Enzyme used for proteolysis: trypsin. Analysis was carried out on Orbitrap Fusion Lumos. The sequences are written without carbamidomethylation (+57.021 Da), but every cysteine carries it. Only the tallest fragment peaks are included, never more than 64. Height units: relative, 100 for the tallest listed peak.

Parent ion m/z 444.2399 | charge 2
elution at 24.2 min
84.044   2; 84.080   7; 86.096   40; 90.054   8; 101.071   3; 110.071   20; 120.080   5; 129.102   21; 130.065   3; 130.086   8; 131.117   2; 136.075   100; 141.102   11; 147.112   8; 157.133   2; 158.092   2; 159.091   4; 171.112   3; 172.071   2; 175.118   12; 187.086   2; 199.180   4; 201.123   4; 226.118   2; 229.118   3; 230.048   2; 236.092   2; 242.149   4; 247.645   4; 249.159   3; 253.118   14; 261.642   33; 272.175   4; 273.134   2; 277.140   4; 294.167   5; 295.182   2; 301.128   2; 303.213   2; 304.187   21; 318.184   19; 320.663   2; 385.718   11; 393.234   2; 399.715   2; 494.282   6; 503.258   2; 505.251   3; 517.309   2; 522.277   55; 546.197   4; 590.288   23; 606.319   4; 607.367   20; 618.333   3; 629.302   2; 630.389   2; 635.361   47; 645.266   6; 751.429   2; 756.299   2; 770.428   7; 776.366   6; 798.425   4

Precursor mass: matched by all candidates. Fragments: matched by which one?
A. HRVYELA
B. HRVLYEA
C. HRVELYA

The answer is C. For the b and y ions, the match counts are 5 for A, 5 for B and 10 for C.

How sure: fairly high, 90%
Peak annotations:
imm E-H2O 84.044
imm L/I 86.096
y1+ 90.054
imm H 110.071
imm Y 136.075
int VE-CO 201.123
int VE 229.118
y2+ 253.118
b4++ 261.642
b2-NH3+ 277.140
b2+ 294.167
b5++ 318.184
b3+ 393.234
b6++ 399.715
a4+ 494.282
b4-NH3+ 505.251
b4+ 522.277
a5+ 607.367
b5-NH3+ 618.333
b5+ 635.361
a6+ 770.428
b6+ 798.425